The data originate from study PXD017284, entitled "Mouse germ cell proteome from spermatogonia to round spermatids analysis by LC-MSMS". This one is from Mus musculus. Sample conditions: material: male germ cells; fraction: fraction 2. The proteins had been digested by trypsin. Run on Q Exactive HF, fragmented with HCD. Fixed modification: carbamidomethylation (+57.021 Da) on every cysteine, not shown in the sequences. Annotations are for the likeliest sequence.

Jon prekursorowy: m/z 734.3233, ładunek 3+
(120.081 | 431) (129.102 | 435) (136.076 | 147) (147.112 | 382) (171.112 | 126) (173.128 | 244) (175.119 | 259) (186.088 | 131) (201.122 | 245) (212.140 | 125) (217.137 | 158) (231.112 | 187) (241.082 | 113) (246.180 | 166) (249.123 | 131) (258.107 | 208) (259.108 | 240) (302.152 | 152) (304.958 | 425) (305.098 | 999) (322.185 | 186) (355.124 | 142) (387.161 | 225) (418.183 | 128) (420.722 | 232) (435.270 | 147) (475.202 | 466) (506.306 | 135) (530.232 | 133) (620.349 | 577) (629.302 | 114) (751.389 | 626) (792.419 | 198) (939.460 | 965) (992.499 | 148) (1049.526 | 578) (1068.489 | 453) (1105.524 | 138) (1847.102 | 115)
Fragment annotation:
  175.119 y1 +R
  322.185 y2 +F
  435.270 y3 +I
  506.306 y4 +A
  620.349 y5 +N
  751.389 y6 +M
  939.460 y8 +GM
  1068.489 y9 +E
  259.108 b2-H2O
  387.161 b3-H2O
  249.123 a2
  120.081 imm(F)
Best candidate: EFQENQEDIEGMMNAIFR 90%
Calculated mass: 2199.9565 Da | Share of listed intensity explained: 40% | Cleavages seen: 8 of 17 | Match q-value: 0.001 | From protein: Cohesin subunit SA-3 (Stag3, O70576) | Taxon: Mus musculus | Observed mass: 2199.948 Da | Residues the ladder does not order: E1-I9, G11-M12